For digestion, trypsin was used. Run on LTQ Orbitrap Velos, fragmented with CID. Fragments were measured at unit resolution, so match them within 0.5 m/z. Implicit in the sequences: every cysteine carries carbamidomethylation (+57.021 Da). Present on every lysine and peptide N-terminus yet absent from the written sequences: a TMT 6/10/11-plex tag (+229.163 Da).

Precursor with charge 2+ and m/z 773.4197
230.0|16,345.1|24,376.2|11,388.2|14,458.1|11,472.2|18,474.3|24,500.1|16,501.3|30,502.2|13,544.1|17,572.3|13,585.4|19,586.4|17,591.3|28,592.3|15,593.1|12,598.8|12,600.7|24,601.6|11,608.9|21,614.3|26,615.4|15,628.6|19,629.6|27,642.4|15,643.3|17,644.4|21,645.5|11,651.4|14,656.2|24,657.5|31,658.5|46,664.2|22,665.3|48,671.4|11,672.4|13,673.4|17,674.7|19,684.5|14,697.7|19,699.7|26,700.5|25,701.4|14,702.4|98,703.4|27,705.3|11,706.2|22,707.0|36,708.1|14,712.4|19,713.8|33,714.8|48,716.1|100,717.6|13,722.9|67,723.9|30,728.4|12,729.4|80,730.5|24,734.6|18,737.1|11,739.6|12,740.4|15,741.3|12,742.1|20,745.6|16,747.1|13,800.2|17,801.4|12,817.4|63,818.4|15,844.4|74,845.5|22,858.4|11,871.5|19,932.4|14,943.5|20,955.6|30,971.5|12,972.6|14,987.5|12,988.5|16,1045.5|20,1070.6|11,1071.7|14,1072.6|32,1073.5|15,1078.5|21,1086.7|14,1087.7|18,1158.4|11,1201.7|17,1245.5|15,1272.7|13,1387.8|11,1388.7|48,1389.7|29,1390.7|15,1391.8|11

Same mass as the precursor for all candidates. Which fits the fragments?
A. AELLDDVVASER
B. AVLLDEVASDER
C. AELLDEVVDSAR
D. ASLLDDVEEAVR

Candidate D, ASLLDDVEEAVR.

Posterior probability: 99%
Interpreted peaks: {"y6": 702.4, "b5": 729.4, "b6": 844.4, "y7": 817.4, "b8": 1072.6, "b3": 501.3, "y6 iso1": 703.4, "b5 iso1": 730.5, "y3": 345.1, "y4": 474.3, "b6 iso1": 845.5, "y9": 1045.5, "b7": 943.5, "b9": 1201.7, "b8 iso1": 1073.5, "y7 iso1": 818.4, "y11": 1245.5, "y8": 932.4, "b2": 388.2, "b3 iso1": 502.2, "b10": 1272.7}